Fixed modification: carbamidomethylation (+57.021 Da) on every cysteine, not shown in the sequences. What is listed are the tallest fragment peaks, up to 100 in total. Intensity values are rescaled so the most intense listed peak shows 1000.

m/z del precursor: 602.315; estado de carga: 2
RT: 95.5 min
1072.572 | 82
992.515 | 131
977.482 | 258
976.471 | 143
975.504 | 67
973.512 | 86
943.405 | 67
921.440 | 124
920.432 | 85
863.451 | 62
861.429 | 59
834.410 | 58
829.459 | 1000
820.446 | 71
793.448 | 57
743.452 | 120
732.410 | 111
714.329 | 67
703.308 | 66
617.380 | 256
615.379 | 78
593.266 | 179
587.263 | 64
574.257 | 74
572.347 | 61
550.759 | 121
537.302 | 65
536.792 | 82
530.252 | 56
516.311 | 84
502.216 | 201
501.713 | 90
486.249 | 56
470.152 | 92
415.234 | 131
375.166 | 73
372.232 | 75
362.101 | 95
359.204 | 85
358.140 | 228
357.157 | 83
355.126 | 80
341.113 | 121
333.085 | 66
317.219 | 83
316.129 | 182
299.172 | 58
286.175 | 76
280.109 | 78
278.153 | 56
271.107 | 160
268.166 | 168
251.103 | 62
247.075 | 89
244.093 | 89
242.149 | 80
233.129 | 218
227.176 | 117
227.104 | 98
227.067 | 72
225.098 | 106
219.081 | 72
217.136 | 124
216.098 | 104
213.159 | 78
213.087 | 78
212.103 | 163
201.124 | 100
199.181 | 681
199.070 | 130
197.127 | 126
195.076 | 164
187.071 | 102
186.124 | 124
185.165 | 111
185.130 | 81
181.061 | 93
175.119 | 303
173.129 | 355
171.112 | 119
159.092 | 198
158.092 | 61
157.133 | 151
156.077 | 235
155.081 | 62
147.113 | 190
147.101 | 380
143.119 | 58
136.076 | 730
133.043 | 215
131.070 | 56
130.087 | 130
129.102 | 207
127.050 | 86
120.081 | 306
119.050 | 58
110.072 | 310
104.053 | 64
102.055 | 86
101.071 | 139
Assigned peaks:
Imm-M	104.053
Imm-Y	136.076
y1-NH3	158.092
y1	175.119
b2-NH3	195.076
b2	212.103
b3-H2O	357.157
b3-NH3	358.140
b3	375.166
y7²⁺	415.234
y5	617.380
internal PYPDMV	703.308
y6	732.410
y7	829.459
y8-NH3	975.504
y8	992.515
Candidate peptides:
1. NPYPDMVLVR (0.99)
PTMs: none | Elemental formula: C54H86N14O15S | Calculated monoisotopic mass: 1202.6118 Da | Bond coverage: 5 of 9 | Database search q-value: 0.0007 | Source protein: Cilia- and flagella-associated protein 43 (CHLRE_16g691440v5, A0A2K3CWA0) | Residues: 626-635 | Stretches of unproven order: N1-P2, M6-V9

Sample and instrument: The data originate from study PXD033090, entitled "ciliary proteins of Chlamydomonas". Biological source: Chlamydomonas reinhardtii. Sample conditions: strain: 21gr (CC-1690, mt+); genotype: wild type; material: cilia. Proteolysis was carried out with trypsin. The measurements used Q Exactive HF as the mass spectrometer and HCD for fragmentation.